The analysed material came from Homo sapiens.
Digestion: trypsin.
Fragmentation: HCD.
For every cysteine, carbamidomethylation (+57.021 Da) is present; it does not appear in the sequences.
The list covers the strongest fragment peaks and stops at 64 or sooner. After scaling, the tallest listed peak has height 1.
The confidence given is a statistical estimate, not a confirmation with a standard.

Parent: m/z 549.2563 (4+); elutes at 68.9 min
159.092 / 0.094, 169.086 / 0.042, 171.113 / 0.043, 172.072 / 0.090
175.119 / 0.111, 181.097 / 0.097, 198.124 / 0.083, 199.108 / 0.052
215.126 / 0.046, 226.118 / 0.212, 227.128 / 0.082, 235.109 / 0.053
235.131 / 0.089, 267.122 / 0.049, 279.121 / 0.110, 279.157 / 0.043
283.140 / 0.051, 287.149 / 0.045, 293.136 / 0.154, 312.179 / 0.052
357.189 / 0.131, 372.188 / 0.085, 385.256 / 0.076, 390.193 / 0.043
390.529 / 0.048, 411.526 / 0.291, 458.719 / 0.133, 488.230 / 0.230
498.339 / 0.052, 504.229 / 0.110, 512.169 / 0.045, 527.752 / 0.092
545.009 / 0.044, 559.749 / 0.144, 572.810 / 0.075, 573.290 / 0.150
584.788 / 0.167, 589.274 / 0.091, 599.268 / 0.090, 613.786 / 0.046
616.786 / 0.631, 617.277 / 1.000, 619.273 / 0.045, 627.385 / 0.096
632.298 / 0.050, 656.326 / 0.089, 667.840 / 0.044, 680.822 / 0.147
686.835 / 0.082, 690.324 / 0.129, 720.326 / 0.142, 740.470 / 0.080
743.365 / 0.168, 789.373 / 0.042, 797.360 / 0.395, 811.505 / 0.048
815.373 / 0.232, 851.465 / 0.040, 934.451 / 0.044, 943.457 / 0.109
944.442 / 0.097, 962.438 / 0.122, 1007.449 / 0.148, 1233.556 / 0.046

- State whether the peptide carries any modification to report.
  Yes, this peptide carries oxidation on M14.

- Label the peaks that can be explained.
  175.119: y(1) +R, 312.179: y(2) +H, 573.290: y(4) +FN, 287.149: y(4)(2+), 720.326: y(5) +M(+15.99), 1007.449: y(8) +GMV, 504.229: y(8)(2+), 616.786: y(10)(2+) +PQ, 411.526: y(10)(3+), 690.324: y(11)(2+) +F, 789.373: y(13)(2+) +PT, 357.189: b(3) +RAE, 488.230: b(4) +M, 617.277: b(5) +E, 815.373: b(7) +PT, 962.438: b(8) +F, 656.326: y(5)-CH4SO, 943.457: y(8)-CH4SO, 559.749: y(9)-NH3(2+), 584.788: y(10)-CH4SO(2+), 599.268: b(5)-H2O, 797.360: b(7)-H2O, 944.442: b(8)-H2O, 613.786: b(11)-H2O(2+), 589.274: a(5), 934.451: a(8), 171.113: int(PT-CO), 181.097: int(PT-H2O), 198.124: int(PQ-CO), 199.108: int(PT), 226.118: int(PQ), 283.140: int(PQG)

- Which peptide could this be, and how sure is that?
  RAEMEPTFPQGMVM(+15.99)FNHR [0.98]

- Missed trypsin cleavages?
  1, located after R1.

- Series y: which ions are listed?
  y1, y2, y4, y5, y8, y10, y11 and y13.